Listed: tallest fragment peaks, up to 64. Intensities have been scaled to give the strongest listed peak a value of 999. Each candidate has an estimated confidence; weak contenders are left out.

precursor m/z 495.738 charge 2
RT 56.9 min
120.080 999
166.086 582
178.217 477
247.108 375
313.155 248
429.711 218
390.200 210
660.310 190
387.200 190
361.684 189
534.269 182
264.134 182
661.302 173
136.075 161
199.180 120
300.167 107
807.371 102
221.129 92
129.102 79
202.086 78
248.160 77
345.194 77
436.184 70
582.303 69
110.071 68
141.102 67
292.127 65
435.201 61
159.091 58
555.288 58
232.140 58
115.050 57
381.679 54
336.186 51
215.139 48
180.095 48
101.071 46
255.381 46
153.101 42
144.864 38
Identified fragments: 166.086 -> y1 +F | 313.155 -> y2 +F | 555.288 -> y3 +K(gg) | 292.127 -> b2 +QY | 436.184 -> b4 +SG | 660.310 -> b5-18 | 661.302 -> b5-17 | 807.371 -> b6-18 | 101.071 -> a1 | 264.134 -> a2 | 300.167 -> internal GK(gg) | 387.200 -> internal SGK(gg) | 534.269 -> internal SGK(gg)F | 120.080 -> imm. F | 136.075 -> imm. Y
Interpretation: QYSGK(gg)FF
Conf.: 95%
Protein: Heterogeneous nuclear ribonucleoprotein K (HNRNPK, P61978)
Protein's organism: Homo sapiens
Measured neutral mass: 989.461 Da
Residues the ladder does not order: Q1-Y2, S3-G4

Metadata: The origin of the sample is Homo sapiens. Sample conditions: strain: HEK293T; material: cells; extract: K-ε-GG ubiquitin remnant peptide enrichment. Peptides were produced with trypsin as the protease. Fragmentation was carried out by HCD, with Orbitrap Fusion Lumos as the instrument.